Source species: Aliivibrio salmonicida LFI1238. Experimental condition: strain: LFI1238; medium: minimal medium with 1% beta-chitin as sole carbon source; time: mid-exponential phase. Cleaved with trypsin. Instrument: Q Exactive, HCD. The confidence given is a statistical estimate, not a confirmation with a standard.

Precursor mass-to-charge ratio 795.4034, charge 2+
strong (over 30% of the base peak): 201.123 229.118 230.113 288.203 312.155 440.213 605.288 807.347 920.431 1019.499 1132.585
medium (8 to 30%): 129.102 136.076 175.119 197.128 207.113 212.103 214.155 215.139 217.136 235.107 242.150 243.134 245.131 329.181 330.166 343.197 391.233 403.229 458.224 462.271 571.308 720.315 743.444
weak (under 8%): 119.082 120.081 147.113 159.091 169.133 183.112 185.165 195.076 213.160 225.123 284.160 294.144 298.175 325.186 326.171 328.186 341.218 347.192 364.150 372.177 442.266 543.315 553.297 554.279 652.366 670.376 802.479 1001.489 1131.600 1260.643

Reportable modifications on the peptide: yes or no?
The answer is no.

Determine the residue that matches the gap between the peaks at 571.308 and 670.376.
The interval measures 99.068 and matches valine (V), residue mass 99.068.

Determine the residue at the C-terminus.
R, arginine.

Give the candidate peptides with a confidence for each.
* DLTQIVLSDSDDLR, probability 99%

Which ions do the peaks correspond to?
175.119 y1, 185.165 IV-CO internal, 197.128 LT-H2O internal, 201.123 a2, 212.103 TQ-H2O internal, 213.160 IV internal, 214.155 QI-CO internal, 215.139 LT internal, 229.118 b2, 230.113 TQ internal, 242.150 QI internal, 288.203 y2, 312.155 b3-H2O, 325.186 LTQ-H2O internal, 330.166 b3, 341.218 QIV internal, 343.197 LTQ internal, 403.229 y3, 440.213 b4-H2O, 442.266 TQIV internal, 458.224 b4, 543.315 a5, 553.297 b5-H2O, 554.279 b5-NH3, 571.308 b5, 605.288 y5, 652.366 b6-H2O, 670.376 b6, 720.315 y6, 807.347 y7, 920.431 y8, 1001.489 y9-H2O, 1019.499 y9, 1132.585 y10, 1260.643 y11